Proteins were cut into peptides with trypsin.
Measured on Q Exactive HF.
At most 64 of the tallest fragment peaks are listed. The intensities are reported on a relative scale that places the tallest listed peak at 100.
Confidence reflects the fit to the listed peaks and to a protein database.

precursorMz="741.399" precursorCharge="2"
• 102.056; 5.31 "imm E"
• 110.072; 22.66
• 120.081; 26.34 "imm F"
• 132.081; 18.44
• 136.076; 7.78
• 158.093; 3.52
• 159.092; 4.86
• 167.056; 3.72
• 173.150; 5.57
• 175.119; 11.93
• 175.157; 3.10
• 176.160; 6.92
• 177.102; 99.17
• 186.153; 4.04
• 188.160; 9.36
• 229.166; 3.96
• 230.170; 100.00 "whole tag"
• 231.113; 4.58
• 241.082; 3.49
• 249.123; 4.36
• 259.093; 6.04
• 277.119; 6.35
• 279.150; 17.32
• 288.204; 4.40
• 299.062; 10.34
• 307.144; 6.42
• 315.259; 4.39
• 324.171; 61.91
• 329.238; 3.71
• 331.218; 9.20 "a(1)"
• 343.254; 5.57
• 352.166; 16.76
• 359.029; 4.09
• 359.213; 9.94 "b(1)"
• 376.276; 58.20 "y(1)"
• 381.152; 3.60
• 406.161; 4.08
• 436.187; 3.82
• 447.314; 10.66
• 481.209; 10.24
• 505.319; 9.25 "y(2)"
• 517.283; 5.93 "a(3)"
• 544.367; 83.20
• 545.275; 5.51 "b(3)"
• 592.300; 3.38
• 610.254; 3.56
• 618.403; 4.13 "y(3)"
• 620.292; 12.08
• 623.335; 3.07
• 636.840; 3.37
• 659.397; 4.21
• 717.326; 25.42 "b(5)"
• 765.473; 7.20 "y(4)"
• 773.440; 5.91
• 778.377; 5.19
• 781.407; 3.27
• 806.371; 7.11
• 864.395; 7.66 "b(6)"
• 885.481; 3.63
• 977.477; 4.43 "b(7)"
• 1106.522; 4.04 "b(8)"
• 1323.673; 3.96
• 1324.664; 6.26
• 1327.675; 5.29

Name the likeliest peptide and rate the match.
[TMT6plex]-EGEGDFLEK[TMT6plex], 0.99

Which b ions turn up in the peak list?
b1, b3, b5, b6, b7 and b8.

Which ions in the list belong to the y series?
y1, y2, y3 and y4.

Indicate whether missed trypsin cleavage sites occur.
Missed cleavages: none.

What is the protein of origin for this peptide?
Methionine synthase (Mtr, A6H5Y3), residues 464 to 472.